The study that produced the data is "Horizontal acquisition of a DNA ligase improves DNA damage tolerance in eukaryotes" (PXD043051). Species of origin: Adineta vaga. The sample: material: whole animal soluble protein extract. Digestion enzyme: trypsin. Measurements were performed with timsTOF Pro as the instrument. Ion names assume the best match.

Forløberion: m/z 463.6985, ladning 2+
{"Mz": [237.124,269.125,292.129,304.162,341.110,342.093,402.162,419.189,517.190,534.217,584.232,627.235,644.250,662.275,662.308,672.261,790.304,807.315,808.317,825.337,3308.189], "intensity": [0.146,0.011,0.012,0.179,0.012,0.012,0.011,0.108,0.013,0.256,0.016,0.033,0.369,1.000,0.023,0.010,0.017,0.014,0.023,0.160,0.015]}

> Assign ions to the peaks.
y2 +ER = 304.16 | y3 +D = 419.19 | y4 +D = 534.22 | y5 +Q = 662.28 | y6 +Y = 825.34 | y3-NH3 = 402.16 | y4-NH3 = 517.19 | y6-NH3 = 808.32 | a2 = 237.12 | internal YQ = 292.13

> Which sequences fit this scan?
TYQDDER
Estimated probability: 0.99

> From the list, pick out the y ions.
y2, y3, y4, y5 and y6.

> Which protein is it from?
Tropomyosin (XAT740_LOCUS11219, A0A814E327, Adineta ricciae), residues 245 to 251; it is shared, with other genes numbering 8.

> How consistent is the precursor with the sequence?
The error is +5.1 ppm relative to the theoretical m/z of 463.6961.

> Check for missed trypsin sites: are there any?
No.